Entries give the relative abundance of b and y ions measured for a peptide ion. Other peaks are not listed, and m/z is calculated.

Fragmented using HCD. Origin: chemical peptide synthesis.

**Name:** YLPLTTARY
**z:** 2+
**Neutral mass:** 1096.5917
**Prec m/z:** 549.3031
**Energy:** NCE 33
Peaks
m/z 821.452 intensité 100 = y7
m/z 611.315 intensité 83 = y5
m/z 411.229 intensité 42 = y7(2+)
m/z 724.399 intensité 36 = y6
m/z 510.267 intensité 14 = y4
m/z 277.155 intensité 9 = b2
m/z 458.766 intensité 5 = b8(2+)
m/z 409.219 intensité 4 = y3
m/z 182.081 intensité 3 = y1
m/z 338.182 intensité 1 = y2
m/z 374.207 intensité 1 = b3

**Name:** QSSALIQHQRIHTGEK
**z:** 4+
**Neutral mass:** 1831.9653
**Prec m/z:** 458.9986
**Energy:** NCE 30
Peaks
m/z 553.297 intensité 100 = y9(2+)
m/z 487.276 intensité 94 = y12(3+)
m/z 617.326 intensité 84 = y10(2+)
m/z 673.868 intensité 79 = y11(2+)
m/z 147.113 intensité 48 = y1
m/z 449.581 intensité 47 = y11(3+)
m/z 539.966 intensité 36 = y14(3+)
m/z 510.955 intensité 35 = y13(3+)
m/z 730.410 intensité 35 = y12(2+)
m/z 562.961 intensité 22 = b15(3+)
m/z 434.225 intensité 21 = y4
m/z 484.767 intensité 20 = y8(2+)
m/z 765.929 intensité 17 = y13(2+)
m/z 369.200 intensité 16 = y9(3+)
m/z 571.283 intensité 13 = y5
m/z 216.098 intensité 12 = b2
m/z 420.738 intensité 9 = y7(2+)

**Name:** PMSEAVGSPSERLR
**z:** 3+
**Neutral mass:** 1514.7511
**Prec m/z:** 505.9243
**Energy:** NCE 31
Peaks
m/z 644.336 intensité 100 = y12(2+)
m/z 709.856 intensité 55 = y13(2+)
m/z 536.299 intensité 15 = y10(2+)
m/z 600.820 intensité 10 = y11(2+)
m/z 229.101 intensité 9 = b2
m/z 500.780 intensité 8 = y9(2+)
m/z 451.246 intensité 8 = y8(2+)
m/z 175.119 intensité 6 = y1
m/z 316.133 intensité 4 = b3
m/z 901.485 intensité 2 = y8
m/z 379.219 intensité 2 = y6(2+)

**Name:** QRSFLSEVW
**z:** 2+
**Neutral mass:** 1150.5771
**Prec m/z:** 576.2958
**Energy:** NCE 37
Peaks
m/z 848.426 intensité 100 = b7
m/z 205.097 intensité 39 = y1
m/z 947.495 intensité 13 = b8
m/z 719.383 intensité 11 = b6
m/z 632.352 intensité 10 = b5
m/z 304.166 intensité 9 = y2
m/z 519.267 intensité 6 = b4
m/z 285.167 intensité 2 = b2
m/z 360.195 intensité 1 = b6(2+)
m/z 372.199 intensité 1 = b3
m/z 474.251 intensité 1 = b8(2+)

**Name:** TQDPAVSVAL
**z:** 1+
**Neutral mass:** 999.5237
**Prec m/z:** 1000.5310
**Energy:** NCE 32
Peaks
m/z 612.299 intensité 100 = b6
m/z 345.140 intensité 99 = b3
m/z 513.230 intensité 80 = b5
m/z 699.331 intensité 36 = b7
m/z 230.114 intensité 34 = b2
m/z 798.399 intensité 24 = b8
m/z 656.398 intensité 19 = y7
m/z 869.436 intensité 10 = b9
m/z 442.193 intensité 9 = b4
m/z 203.139 intensité 5 = y2
m/z 488.308 intensité 3 = y5

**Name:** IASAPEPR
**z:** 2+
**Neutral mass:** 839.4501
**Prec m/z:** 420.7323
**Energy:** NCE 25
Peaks
m/z 656.336 intensité 100 = y6
m/z 498.267 intensité 58 = y4
m/z 185.128 intensité 42 = b2
m/z 727.373 intensité 30 = y7
m/z 249.637 intensité 19 = y4(2+)
m/z 272.172 intensité 13 = y2
m/z 569.293 intensité 11 = b6
m/z 569.304 intensité 11 = y5
m/z 343.198 intensité 3 = b4
m/z 285.156 intensité 2 = y5(2+)
m/z 175.119 intensité 2 = y1
m/z 328.672 intensité 1 = y6(2+)
m/z 364.190 intensité 1 = y7(2+)
m/z 401.214 intensité 1 = y3